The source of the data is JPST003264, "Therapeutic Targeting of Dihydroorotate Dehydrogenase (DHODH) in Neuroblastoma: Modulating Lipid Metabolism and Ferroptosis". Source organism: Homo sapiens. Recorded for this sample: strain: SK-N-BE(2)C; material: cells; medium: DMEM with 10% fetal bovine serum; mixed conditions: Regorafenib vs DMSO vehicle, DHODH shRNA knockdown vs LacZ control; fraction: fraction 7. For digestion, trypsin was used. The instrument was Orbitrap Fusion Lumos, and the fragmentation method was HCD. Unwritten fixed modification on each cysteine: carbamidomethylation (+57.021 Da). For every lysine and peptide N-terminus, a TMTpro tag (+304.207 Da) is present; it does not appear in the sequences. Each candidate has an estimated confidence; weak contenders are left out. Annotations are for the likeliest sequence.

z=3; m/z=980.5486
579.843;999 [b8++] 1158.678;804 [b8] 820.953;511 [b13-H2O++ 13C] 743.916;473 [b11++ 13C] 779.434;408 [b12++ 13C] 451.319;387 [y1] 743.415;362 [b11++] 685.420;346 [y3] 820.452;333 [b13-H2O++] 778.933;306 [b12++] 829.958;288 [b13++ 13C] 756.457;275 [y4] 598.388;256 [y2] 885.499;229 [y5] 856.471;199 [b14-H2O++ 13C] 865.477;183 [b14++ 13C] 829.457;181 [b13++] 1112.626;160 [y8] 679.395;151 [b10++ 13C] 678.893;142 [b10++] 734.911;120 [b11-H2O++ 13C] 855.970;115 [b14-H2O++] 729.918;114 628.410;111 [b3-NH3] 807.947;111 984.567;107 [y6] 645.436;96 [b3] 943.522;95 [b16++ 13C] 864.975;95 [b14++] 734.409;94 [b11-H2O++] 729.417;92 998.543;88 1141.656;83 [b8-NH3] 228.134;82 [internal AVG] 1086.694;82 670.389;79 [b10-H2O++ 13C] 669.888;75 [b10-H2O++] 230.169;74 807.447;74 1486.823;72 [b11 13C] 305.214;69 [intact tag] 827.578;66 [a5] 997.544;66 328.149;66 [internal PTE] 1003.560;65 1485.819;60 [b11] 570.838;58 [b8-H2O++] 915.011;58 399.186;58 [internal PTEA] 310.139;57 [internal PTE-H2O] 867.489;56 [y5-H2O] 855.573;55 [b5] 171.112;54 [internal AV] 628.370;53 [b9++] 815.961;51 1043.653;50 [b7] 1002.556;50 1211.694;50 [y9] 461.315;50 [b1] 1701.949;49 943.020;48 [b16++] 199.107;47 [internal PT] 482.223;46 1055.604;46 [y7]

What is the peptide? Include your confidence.
RLAPITSDPTEATAVGAVEASFK
Conf.: confident, 99%

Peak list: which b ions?
b1, b3, b5, b7, b8, b9, b10, b11, b12, b13, b14 and b16.

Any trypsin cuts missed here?
1, after R1.